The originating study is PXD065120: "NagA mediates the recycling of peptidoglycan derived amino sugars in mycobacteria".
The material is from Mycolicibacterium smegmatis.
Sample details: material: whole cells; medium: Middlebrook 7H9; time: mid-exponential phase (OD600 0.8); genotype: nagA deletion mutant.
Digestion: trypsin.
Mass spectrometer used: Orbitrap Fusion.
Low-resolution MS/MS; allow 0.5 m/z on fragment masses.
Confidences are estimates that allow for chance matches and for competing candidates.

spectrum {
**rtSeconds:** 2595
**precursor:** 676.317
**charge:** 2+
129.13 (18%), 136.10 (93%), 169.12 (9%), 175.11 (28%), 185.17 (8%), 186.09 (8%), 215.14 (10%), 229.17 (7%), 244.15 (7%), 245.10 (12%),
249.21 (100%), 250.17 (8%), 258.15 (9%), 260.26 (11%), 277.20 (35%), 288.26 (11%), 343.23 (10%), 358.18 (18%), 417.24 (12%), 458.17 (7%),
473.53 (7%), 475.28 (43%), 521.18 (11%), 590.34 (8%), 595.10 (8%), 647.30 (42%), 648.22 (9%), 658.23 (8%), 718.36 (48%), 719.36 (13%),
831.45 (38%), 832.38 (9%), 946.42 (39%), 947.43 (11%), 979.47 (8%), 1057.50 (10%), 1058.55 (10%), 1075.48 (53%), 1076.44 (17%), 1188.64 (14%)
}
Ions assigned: {"175.11": "y1+", "249.21": "a2+", "277.20": "b2+", "458.17": "y3-NH3+", "475.28": "y3+", "521.18": "b4+", "590.34": "y4+", "595.10": "y10++", "647.30": "y5+", "648.22": "y5+ M+1", "718.36": "y6+", "719.36": "y6+ M+1", "831.45": "y7+", "832.38": "y7+ M+1", "946.42": "y8+", "947.43": "y8+ M+1", "1057.50": "y9-H2O+", "1058.55": "y9-NH3+", "1075.48": "y9+", "1076.44": "y9+ M+1", "1188.64": "y10+"}
Candidate sequences:
  YLEDLAGDYHR [99%]
PTMs: none; Monoisotopic mass: 1350.6204 Da; Explained intensity: 67%; Backbone bonds with an ion: 9 of 10; Measured neutral mass: 1350.619 Da